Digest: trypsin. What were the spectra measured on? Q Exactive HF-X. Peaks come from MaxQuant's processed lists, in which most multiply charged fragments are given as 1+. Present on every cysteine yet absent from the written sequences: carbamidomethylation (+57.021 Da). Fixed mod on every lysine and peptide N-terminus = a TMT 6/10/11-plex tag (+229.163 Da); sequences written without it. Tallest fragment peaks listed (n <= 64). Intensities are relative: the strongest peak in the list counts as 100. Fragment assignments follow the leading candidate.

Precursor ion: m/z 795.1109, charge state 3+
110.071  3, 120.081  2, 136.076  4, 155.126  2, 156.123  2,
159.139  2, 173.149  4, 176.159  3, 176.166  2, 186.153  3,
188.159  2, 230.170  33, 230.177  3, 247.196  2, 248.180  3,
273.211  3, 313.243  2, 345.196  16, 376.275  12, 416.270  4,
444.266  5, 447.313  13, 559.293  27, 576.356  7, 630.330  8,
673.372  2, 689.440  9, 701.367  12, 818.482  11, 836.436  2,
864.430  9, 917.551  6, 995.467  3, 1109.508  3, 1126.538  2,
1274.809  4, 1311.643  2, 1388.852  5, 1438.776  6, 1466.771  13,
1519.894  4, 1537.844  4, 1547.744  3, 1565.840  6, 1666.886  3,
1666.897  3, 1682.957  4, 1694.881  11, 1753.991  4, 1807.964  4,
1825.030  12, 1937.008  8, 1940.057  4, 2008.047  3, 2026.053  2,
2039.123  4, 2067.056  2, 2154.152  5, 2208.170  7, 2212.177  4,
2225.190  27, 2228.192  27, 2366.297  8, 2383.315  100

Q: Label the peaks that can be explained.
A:
ion	m/z
y(1) +K	376.275
y(2) +A	447.313
y(3) +E	576.356
y(4) +L	689.440
y(5) +E	818.482
y(6) +V	917.551
y(7) +K	1274.809
y(8) +N	1388.852
y(9) +M	1519.894
y(10) +Y	1682.957
y(11) +A	1753.991
y(12) +A	1825.030
y(13) +D	1940.057
y(14) +V	2039.123
b(1) +D	345.196
b(2) +V	444.266
b(3) +D	559.293
b(4) +A	630.330
b(5) +A	701.367
b(6) +Y	864.430
b(7) +M	995.467
b(8) +N	1109.508
b(9) +K	1466.771
b(10) +V	1565.840
b(11) +E	1694.881
b(12) +L	1807.964
b(13) +E	1937.008
b(14) +A	2008.047
a(2)	416.270
a(5)	673.372
a(6)	836.436
a(9)	1438.776
a(10)	1537.844
a(11)	1666.886
parent	2383.315
immonium Y	136.076
tag ion	230.170

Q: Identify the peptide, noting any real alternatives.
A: DVDAAYMNKVELEAK [0.99]

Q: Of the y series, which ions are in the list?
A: y1, y2, y3, y4, y5, y6, y7, y8, y9, y10, y11, y12, y13 and y14.